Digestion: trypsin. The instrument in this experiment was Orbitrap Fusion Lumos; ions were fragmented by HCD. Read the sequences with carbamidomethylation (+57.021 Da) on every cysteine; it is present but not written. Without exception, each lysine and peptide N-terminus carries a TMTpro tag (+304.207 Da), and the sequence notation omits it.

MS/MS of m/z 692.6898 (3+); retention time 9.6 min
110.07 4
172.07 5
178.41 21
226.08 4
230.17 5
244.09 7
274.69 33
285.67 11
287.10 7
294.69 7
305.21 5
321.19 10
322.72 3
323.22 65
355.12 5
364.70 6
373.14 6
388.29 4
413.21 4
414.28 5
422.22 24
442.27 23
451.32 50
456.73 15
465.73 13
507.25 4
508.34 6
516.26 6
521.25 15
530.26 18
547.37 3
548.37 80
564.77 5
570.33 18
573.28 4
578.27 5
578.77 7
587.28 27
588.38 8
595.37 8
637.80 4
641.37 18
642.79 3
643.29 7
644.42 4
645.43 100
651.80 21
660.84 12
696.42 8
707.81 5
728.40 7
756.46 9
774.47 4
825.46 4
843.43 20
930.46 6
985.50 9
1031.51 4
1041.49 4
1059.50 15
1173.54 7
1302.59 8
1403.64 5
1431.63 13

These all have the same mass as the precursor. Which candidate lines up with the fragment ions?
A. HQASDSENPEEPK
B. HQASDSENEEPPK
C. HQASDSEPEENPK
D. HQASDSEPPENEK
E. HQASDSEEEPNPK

It's B: HQASDSENEEPPK.

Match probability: 99%
Annotation: 451.32: y1; 548.37: y2; 274.69: y2++; 645.43: y3; 323.22: y3++; 774.47: y4; 442.27: b1; 570.33: b2; 285.67: b2++; 641.37: b3; 321.19: b3++; 728.40: b4; 364.70: b4++; 843.43: b5; 422.22: b5++; 930.46: b6; 465.73: b6++; 1059.50: b7; 530.26: b7++; 1173.54: b8; 587.28: b8++; 1302.59: b9; 651.80: b9++; 1431.63: b10; 756.46: y4-H2O; 413.21: b5-H2O++; 456.73: b6-H2O++; 1041.49: b7-H2O; 521.25: b7-H2O++; 578.27: b8-H2O++; 578.77: b8-NH3++; 642.79: b9-H2O++; 643.29: b9-NH3++; 707.81: b10-NH3++; 414.28: a1; 1031.51: a7; 1403.64: a10; 226.08: EN-H2O internal; 244.09: EN internal; 355.12: ENE-H2O internal; 373.14: ENE internal; 110.07: Imm-H; 305.21: tag ion